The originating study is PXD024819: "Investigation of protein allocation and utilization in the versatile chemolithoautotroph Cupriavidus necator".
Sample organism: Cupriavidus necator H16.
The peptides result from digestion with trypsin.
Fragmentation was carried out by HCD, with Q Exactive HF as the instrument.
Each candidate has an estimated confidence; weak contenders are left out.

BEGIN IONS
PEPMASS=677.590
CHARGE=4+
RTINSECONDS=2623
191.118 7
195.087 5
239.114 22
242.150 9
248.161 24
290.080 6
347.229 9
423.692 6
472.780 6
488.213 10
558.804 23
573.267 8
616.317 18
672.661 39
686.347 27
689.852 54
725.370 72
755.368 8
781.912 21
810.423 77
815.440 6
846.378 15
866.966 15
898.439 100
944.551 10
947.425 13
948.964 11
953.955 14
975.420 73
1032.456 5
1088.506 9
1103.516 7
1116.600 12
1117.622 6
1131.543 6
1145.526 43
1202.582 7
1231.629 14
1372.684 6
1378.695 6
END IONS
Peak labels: 248.16 is y_2, 347.23 is y_3, 944.55 is y_9, 472.78 is y_9(2+), 1116.60 is y_11, 558.80 is y_11(2+), 1231.63 is y_12, 616.32 is y_12(2+), 1378.70 is y_13, 689.85 is y_13(2+), 725.37 is y_14(2+), 781.91 is y_15(2+), 810.42 is y_16(2+), 866.97 is y_17(2+), 686.35 is b_6, 846.38 is b_7, 423.69 is b_7(2+), 975.42 is b_8, 488.21 is b_8(2+), 1088.51 is b_9, 1145.53 is b_10, 573.27 is b_10(2+), 947.43 is a_8, 242.15 is internal GLA, 290.08 is internal C(cam)E
First choice: ALRETDC(cam)ELGLAFDGDGDRLGVVTK
How sure: secure
Runners-up: n/a
Formula: C114H187N33O41S
Monoisotopic mass: 2706.3283 Da
Backbone bonds with an ion: 12 of 24
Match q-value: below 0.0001
Source protein: Phosphomannomutase (manB2, Q0K7R0)
Position in protein: 227-251
Species: Cupriavidus necator
Precursor neutral mass: 2706.331 Da